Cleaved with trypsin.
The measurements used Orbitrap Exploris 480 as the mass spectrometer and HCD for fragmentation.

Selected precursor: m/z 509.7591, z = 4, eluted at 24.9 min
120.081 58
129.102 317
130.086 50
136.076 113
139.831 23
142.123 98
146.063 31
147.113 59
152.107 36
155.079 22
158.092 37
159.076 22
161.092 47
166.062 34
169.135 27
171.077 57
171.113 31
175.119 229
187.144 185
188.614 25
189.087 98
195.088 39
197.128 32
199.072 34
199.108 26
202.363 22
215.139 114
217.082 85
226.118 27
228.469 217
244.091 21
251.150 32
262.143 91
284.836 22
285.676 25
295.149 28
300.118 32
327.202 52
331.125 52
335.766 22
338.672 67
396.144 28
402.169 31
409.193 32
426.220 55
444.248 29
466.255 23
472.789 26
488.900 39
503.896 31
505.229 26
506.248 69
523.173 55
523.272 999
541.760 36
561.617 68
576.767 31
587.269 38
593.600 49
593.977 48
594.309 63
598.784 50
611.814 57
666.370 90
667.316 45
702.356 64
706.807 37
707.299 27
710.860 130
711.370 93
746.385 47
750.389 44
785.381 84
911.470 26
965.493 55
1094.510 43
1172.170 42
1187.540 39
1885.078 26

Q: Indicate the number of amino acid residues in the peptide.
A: A total of 18 residues.

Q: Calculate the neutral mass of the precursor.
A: The value is 2035.007 Da, the product of (m/z − 1.00728) and 4.

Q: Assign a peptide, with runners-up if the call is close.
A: ITSENAPTKETNNIPNHR, high

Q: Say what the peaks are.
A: 158.092 (y1-NH3), 161.092 (internal TS-CO), 171.077 (internal TS-H2O), 171.113 (internal PT-CO), 175.119 (y1), 187.144 (a2), 189.087 (internal TS), 197.128 (b2-H2O), 199.072 (internal SE-H2O), 199.108 (internal PT), 215.139 (b2), 217.082 (internal SE), 244.091 (internal EN), 262.143 (y4++), 295.149 (y2-NH3), 327.202 (internal PTK), 331.125 (internal SEN), 409.193 (y3-NH3), 426.220 (y3), 506.248 (y4-NH3), 523.272 (y4), 611.814 (y10++), 702.356 (y12-NH3++), 710.860 (y12++), 746.385 (y13++), 750.389 (y6), 965.493 (y8)

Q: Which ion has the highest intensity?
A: m/z 523.272: y4, the last 4 residues (PNHR), charge 1+.

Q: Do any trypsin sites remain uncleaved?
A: 1 missed, following K9.